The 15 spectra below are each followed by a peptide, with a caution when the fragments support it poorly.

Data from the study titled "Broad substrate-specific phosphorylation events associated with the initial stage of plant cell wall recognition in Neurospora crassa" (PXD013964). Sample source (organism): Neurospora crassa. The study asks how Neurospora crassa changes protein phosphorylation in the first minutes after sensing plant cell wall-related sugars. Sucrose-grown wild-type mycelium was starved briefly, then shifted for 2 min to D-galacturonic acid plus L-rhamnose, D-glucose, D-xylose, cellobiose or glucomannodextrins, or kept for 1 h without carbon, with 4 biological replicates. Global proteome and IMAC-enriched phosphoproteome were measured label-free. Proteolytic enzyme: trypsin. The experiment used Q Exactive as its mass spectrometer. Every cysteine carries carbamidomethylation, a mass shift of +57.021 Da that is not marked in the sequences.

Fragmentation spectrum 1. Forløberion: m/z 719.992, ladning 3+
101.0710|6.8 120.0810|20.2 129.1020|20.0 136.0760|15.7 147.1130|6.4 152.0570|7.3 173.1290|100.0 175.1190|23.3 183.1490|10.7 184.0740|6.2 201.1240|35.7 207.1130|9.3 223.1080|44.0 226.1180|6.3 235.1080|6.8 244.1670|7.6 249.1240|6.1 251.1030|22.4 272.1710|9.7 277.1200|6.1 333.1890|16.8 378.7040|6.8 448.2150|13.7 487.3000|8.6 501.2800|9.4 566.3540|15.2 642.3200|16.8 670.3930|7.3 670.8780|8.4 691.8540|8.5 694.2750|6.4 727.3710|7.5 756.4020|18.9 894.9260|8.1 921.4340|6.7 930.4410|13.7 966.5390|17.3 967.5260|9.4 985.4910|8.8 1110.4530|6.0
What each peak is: 175.1190 -> y1 +R, 333.1890 -> y3 +SA, 448.2150 -> y4 +D, 694.2750 -> y6 +MD, 1110.4530 -> y10, 201.1240 -> b2 +SL, 894.9260 -> y17-H3PO4^2, 930.4410 -> y18-H3PO4^2, 173.1290 -> a2, 244.1670 -> a3
Peptide call: SLAGVLRPSS[Phospho]PTSMMDDSAR [leaning, 70%] / SLAGVLRPS[Phospho]SPTSMMDDSAR [doubtful, 15%]

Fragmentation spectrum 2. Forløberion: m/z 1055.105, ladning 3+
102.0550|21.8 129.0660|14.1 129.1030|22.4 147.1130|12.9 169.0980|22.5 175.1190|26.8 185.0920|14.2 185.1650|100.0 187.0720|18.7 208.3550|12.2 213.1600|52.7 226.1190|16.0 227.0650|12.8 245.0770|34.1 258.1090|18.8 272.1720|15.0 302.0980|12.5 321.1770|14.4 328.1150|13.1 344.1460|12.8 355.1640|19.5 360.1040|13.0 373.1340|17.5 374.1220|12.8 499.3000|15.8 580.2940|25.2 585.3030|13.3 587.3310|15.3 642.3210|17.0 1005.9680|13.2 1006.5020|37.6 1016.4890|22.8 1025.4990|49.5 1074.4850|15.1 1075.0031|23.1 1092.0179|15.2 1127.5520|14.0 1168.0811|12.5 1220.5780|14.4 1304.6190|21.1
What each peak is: 147.1130 -> y1 +K, 321.1770 -> y3 +SS, 580.2940 -> y6 +STA, 1006.5020 -> y10, 129.0660 -> b2 +AG, 258.1090 -> b3 +E, 373.1340 -> b4 +D, 129.1030 -> y1-H2O, 1074.4850 -> y20-H3PO4^2, 102.0550 -> imm E
Peptide call: AGEDEDTTVPDDASIRS[Phospho]HT[Phospho]PLTDSTASSK [tentative, 45%] / AGEDEDTTVPDDAS[Phospho]IRSHT[Phospho]PLTDSTASSK [doubtful, 30%] / AGEDEDTTVPDDAS[Phospho]IRS[Phospho]HTPLTDSTASSK [doubtful, 15%]

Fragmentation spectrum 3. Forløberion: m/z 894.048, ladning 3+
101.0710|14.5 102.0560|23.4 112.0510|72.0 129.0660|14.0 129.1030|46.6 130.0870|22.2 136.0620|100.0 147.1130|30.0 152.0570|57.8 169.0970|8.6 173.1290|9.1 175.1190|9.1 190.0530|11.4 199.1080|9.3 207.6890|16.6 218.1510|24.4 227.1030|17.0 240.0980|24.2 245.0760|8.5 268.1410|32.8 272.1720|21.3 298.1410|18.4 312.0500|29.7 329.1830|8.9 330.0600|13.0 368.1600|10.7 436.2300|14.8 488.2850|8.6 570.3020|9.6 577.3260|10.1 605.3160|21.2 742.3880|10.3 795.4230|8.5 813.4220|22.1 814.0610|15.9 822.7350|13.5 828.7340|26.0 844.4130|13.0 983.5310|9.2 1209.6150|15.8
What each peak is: 147.1130 -> y1 +K, 218.1510 -> y2 +A, 742.3880 -> y7, 577.3260 -> y11^2, 268.1410 -> b2 +[Gln->pyro-Glu]-QR, 436.2300 -> b4 +PA, 129.1030 -> y1-H2O, 130.0870 -> y1-NH3, 329.1830 -> y3-NH3, 101.0710 -> imm Q, 102.0560 -> imm E
Peptide call: [Gln->pyro-Glu]-QRPAPTS[Phospho]DDS[Phospho]EAEIAARPNANQAK [tentative, 40%] / [Gln->pyro-Glu]-QRPAPT[Phospho]S[Phospho]DDSEAEIAARPNANQAK [doubtful, 30%] / [Gln->pyro-Glu]-QRPAPT[Phospho]SDDS[Phospho]EAEIAARPNANQAK [doubtful, 20%]

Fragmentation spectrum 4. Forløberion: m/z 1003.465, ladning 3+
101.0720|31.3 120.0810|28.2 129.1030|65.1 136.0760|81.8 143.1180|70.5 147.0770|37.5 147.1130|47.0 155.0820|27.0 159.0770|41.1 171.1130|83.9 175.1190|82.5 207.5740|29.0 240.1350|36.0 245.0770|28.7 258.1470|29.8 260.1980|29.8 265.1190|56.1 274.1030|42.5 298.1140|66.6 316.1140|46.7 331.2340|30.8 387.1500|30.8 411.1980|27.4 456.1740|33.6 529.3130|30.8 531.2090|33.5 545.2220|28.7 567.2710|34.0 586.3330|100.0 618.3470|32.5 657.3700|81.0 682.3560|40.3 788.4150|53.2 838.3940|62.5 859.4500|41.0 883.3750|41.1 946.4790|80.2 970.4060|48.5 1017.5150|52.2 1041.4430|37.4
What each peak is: 175.1190 -> y1 +R, 529.3130 -> y5, 586.3330 -> y6 +G, 657.3700 -> y7 +A, 788.4150 -> y8 +M, 859.4500 -> y9 +A, 946.4790 -> y10 +S, 1017.5150 -> y11 +A, 838.3940 -> y18^2, 970.4060 -> y20^2 +PS[Phospho], 298.1140 -> b3-H2O, 411.1980 -> b4-H2O, 682.3560 -> b7-H2O, 143.1180 -> internal-GL-CO, 155.0820 -> internal-PG, 159.0770 -> internal-TG, 171.1130 -> internal-GL, 240.1350 -> internal-SAV-H2O, 258.1470 -> internal-SAV, 531.2090 -> internal-PGSSSD, 101.0720 -> imm Q
Peptide call: NNSITGLIQQPS[Phospho]PGSSSDQASAMAGPSAVR [tentative, 40%] / NNS[Phospho]ITGLIQQPSPGSSSDQASAMAGPSAVR [doubtful, 35%] / NNSIT[Phospho]GLIQQPSPGSSSDQASAMAGPSAVR [doubtful, 10%]

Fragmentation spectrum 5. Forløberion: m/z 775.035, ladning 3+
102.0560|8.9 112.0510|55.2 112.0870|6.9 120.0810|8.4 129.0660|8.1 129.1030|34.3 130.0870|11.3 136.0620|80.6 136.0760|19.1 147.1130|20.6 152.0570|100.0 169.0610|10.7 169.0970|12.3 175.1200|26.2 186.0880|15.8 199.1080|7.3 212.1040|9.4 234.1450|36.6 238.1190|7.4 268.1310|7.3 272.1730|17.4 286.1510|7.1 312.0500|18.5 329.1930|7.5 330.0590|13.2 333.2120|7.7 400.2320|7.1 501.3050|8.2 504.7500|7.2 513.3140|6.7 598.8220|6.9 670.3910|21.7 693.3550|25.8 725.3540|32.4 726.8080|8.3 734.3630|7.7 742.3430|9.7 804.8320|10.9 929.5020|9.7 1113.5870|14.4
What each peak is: 175.1200 -> y1 +R, 670.3910 -> y6, 929.5020 -> y9 +AST, 1113.5870 -> y11 +PS, 186.0880 -> b2 +GQ, 598.8220 -> y12-H3PO4^2, 169.0610 -> b2-NH3, 112.0870 -> imm R-NH3
Peptide call: GQPPRS[Phospho]PTKT[Phospho]PSASTPSLPTR [leaning, 70%] / GQPPRSPT[Phospho]KT[Phospho]PSASTPSLPTR [doubtful, 10%]

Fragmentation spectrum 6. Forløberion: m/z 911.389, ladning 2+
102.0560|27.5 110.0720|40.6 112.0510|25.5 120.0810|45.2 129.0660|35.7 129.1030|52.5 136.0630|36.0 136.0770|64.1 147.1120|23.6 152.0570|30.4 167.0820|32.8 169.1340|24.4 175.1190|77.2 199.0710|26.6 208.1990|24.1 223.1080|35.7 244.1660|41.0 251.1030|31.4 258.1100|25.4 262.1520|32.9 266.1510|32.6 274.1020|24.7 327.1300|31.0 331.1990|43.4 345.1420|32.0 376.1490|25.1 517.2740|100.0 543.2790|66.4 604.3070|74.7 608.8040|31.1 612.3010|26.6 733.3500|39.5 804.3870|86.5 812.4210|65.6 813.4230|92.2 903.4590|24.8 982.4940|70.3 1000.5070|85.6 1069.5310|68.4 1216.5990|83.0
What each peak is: 175.1190 -> y1 +R, 262.1520 -> y2 +S, 517.2740 -> y5 +PAS, 604.3070 -> y6 +S, 733.3500 -> y7 +E, 804.3870 -> y8 +A, 903.4590 -> y9 +V, 1000.5070 -> y10 +P, 129.0660 -> b2 +AG, 258.1100 -> b3 +E, 345.1420 -> b4 +S, 982.4940 -> y10-H2O, 1069.5310 -> y11-H3PO4, 1216.5990 -> y12-H3PO4, 608.8040 -> y12-H3PO4^2, 327.1300 -> b4-H2O, 223.1080 -> internal-SY-CO, 251.1030 -> internal-SY, 274.1020 -> internal-GES, 102.0560 -> imm E, 120.0810 -> imm F, 136.0770 -> imm Y
Peptide call: AGESYFS[Phospho]PVAESPASSR [confident, 99%]

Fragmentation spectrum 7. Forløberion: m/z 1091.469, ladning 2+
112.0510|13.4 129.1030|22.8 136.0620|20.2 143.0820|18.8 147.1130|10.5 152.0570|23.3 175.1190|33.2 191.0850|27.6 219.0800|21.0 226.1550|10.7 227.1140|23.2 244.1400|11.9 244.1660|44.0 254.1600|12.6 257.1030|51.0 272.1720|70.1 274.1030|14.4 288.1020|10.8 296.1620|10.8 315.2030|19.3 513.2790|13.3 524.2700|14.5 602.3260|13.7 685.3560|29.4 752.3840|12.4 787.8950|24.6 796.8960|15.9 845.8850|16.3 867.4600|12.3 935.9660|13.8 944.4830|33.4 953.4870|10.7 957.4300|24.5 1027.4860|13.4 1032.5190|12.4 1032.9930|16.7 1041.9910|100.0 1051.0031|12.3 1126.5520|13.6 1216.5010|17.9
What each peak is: 147.1130 -> y1 +K, 244.1660 -> y2 +P, 315.2030 -> y3 +A, 685.3560 -> y7, 845.8850 -> y16^2, 219.0800 -> b2 +SM, 129.1030 -> y1-H2O, 226.1550 -> y2-H2O, 796.8960 -> y16-H3PO4^2, 288.1020 -> b3-H2O, 191.0850 -> a2, 274.1030 -> internal-SAD, 296.1620 -> internal-PPT, 524.2700 -> internal-PPTID
Peptide call: SMSADPPTIDEVSS[Phospho]PSADAPK [leaning, 65%] / SMSADPPTIDEVS[Phospho]SPSADAPK [doubtful, 20%]

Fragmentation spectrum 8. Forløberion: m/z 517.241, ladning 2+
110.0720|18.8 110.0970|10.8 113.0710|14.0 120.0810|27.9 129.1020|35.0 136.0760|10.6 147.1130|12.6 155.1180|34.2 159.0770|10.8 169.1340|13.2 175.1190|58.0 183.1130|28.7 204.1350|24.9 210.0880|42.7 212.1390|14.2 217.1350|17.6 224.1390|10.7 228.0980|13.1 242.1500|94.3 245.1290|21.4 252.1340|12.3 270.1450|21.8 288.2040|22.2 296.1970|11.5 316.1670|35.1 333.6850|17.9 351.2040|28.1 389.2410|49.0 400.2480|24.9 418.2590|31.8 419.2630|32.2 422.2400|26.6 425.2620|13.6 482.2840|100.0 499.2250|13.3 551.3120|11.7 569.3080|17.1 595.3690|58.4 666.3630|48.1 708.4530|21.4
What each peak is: 147.1130 -> y1 +K, 204.1350 -> y2 +G, 351.2040 -> y3 +F, 422.2400 -> y4 +A, 569.3080 -> y5 +F, 666.3630 -> y6 +P, 333.6850 -> y6^2, 129.1020 -> y1-H2O, 270.1450 -> b3-H3PO4, 316.1670 -> internal-PFA, 120.0810 -> imm F
Peptide call: SS[Phospho]LPFAFGK [tentative, 50%] / S[Phospho]SLPFAFGK [tentative, 45%]

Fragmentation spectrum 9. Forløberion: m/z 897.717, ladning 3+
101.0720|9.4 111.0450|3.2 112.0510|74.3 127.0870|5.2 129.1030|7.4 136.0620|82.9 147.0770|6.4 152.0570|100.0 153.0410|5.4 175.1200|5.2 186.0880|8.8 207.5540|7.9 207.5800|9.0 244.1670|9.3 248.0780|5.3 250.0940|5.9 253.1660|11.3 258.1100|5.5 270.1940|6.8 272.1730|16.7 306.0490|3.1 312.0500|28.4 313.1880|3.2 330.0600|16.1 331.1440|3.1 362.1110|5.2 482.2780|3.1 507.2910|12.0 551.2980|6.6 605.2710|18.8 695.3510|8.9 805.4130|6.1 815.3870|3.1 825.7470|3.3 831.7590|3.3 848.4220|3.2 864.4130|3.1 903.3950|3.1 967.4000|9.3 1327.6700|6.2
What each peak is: 244.1670 -> y2 +PK, 605.2710 -> y5 +PPS[Phospho], 967.4000 -> y8 +TNM[Oxidation], 331.1440 -> b3 +AMQ, 129.1030 -> y1-H2O, 313.1880 -> y3-H3PO4, 507.2910 -> y5-H3PO4, 903.3950 -> y8-CH4SO, 101.0720 -> imm Q
Peptide call: AMQM[Oxidation]GGPGGPPGGGSGQGQVTNM[Oxidation]PPS[Phospho]PK [tentative, 55%]

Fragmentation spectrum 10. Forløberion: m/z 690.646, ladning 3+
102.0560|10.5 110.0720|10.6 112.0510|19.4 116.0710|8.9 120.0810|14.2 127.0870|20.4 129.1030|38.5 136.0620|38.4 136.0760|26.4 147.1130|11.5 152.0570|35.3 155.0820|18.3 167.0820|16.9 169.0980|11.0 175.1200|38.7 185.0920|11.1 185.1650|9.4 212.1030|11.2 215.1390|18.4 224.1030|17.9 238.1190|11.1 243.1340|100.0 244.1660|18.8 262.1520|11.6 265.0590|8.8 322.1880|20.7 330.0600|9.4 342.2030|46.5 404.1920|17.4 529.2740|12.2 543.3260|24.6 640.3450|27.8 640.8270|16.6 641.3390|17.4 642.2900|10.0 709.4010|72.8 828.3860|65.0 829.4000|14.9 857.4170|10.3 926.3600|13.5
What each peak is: 175.1200 -> y1 +R, 262.1520 -> y2 +S, 543.3260 -> y5 +PAI, 404.1920 -> y7^2 +PS[Phospho], 829.4000 -> b10, 709.4010 -> y7-H3PO4, 185.0920 -> b2-H2O, 212.1030 -> internal-GGP
Peptide call: TTSPASGLGGPGS[Phospho]IPS[Phospho]PAISR [tentative, 55%] / TT[Phospho]SPASGLGGPGSIPS[Phospho]PAISR [doubtful, 15%] / TTS[Phospho]PASGLGGPGSIPS[Phospho]PAISR [doubtful, 5%] / TTSPAS[Phospho]GLGGPGSIPS[Phospho]PAISR [doubtful, 5%]

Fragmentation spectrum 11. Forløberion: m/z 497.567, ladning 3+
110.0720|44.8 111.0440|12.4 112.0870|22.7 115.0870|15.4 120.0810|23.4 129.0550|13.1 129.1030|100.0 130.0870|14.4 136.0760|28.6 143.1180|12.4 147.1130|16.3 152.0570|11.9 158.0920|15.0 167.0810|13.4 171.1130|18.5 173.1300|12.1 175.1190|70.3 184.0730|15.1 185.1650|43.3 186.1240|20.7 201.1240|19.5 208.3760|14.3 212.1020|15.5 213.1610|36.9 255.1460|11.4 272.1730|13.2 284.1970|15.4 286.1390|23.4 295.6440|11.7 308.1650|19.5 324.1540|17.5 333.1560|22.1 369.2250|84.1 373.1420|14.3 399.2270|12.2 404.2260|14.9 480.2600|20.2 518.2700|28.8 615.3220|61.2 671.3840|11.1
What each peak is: 175.1190 -> y1 +R, 404.2260 -> y4 +ASA, 518.2700 -> y5 +N, 615.3220 -> y6 +P, 308.1650 -> y6^2, 158.0920 -> y1-NH3, 333.1560 -> b7-H3PO4^2, 373.1420 -> b7-H2O^2, 110.0720 -> imm H, 112.0870 -> imm R-NH3
Peptide call: RSS[Phospho]HGTGLPNASAR [doubtful, 30%] / RS[Phospho]SHGTGLPNASAR [doubtful, 30%] / RSSHGT[Phospho]GLPNASAR [doubtful, 25%]

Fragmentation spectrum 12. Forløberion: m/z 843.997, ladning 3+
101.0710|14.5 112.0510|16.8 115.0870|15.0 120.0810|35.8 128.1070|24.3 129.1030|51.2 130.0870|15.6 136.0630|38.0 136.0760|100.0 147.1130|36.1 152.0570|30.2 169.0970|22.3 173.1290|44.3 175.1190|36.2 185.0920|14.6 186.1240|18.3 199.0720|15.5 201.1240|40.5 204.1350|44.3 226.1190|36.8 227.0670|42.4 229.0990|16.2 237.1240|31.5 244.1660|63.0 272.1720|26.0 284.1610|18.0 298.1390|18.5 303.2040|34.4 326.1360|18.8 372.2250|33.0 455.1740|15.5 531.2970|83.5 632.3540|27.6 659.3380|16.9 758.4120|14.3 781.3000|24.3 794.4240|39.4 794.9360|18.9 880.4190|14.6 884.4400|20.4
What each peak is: 147.1130 -> y1 +K, 204.1350 -> y2 +G, 303.2040 -> y3 +V, 531.2970 -> y5 +PM, 880.4190 -> y8 +YAD, 201.1240 -> b2 +VT, 129.1030 -> y1-H2O, 130.0870 -> y1-NH3, 186.1240 -> y2-H2O, 173.1290 -> a2, 136.0760 -> imm Y
Peptide call: VTYDS[Phospho]DGATGS[Phospho]GHEIYADPMVGK [doubtful, 25%] / VTYDS[Phospho]DGAT[Phospho]GSGHEIYADPMVGK [doubtful, 25%] / VTYDSDGAT[Phospho]GS[Phospho]GHEIYADPMVGK [doubtful, 20%] / VTY[Phospho]DSDGATGS[Phospho]GHEIYADPMVGK [doubtful, 5%]

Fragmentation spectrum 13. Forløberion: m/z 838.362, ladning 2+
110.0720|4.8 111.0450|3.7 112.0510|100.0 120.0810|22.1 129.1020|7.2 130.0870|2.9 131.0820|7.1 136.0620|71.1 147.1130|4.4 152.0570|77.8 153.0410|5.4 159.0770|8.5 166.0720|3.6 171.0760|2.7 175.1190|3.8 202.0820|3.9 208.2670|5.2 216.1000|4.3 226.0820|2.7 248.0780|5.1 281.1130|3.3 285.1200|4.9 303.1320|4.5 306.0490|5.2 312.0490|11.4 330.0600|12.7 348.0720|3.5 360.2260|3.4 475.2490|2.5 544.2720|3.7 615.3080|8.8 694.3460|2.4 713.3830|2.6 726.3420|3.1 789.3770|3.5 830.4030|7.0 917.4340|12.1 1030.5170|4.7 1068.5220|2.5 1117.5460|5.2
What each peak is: 147.1130 -> y1 +K, 360.2260 -> y3 +NV, 475.2490 -> y4 +D, 159.0770 -> b2 +SA, 129.1020 -> y1-H2O, 130.0870 -> y1-NH3, 544.2720 -> y5-H3PO4, 615.3080 -> y6-H3PO4, 830.4030 -> y8-H3PO4, 917.4340 -> y9-H3PO4, 1030.5170 -> y10-H3PO4, 1117.5460 -> y11-H3PO4, 131.0820 -> a2, 789.3770 -> p-H3PO4^2
Peptide call: SASNTSLSSQAS[Phospho]DNVK [fairly confident, 90%] / SASNTSLSS[Phospho]QASDNVK [doubtful, 5%]

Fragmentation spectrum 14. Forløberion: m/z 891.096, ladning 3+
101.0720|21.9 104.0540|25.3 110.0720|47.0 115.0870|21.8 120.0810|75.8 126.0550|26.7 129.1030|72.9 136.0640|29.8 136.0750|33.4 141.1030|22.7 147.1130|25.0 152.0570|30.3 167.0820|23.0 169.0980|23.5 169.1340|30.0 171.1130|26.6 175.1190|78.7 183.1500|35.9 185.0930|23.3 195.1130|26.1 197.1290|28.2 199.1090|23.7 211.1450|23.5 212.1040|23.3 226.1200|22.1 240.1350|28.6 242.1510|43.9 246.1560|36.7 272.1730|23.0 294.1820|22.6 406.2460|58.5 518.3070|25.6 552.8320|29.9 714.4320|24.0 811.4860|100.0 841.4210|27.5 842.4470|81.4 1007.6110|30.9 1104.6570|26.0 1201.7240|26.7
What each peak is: 175.1190 -> y1 +R, 518.3070 -> y4 +PVF, 714.4320 -> y6 +PV, 811.4860 -> y7 +P, 406.2460 -> y7^2, 1007.6110 -> y9 +PV, 1104.6570 -> y10 +P, 552.8320 -> y10^2, 1201.7240 -> y11 +P, 240.1350 -> b3-H2O, 294.1820 -> internal-PPV, 104.0540 -> imm M, 120.0810 -> imm F
Peptide call: GSIMTAPCTPSGET[Phospho]PPPVPPVPVFR [tentative, 45%] / GSIMTAPCT[Phospho]PSGETPPPVPPVPVFR [doubtful, 15%] / GSIMT[Phospho]APCTPSGETPPPVPPVPVFR [doubtful, 10%] / GS[Phospho]IMTAPCTPSGETPPPVPPVPVFR [doubtful, 10%]

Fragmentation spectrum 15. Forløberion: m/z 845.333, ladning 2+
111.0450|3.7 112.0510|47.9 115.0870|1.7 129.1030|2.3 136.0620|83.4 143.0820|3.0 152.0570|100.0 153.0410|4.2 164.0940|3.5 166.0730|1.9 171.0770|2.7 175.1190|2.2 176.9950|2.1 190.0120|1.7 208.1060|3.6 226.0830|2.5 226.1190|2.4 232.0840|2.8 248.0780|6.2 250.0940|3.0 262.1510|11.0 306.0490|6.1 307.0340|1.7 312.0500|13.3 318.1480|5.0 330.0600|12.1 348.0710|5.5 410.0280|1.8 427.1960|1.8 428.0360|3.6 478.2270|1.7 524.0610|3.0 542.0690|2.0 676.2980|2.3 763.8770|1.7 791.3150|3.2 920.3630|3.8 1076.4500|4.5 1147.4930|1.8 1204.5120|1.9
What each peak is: 175.1190 -> y1 +R, 262.1510 -> y2 +S, 478.2270 -> y4 +TD, 143.0820 -> b2 +AA, 676.2980 -> y6-H3PO4, 791.3150 -> y7-H3PO4, 920.3630 -> y8-H3PO4, 1076.4500 -> y10-H3PO4, 1147.4930 -> y11-H3PO4, 1204.5120 -> y12-H3PO4, 226.1190 -> b3-H2O, 427.1960 -> b6-H2O, 115.0870 -> a2
Peptide call: AATSGGAGVEDS[Phospho]ETDSR [fairly confident, 85%]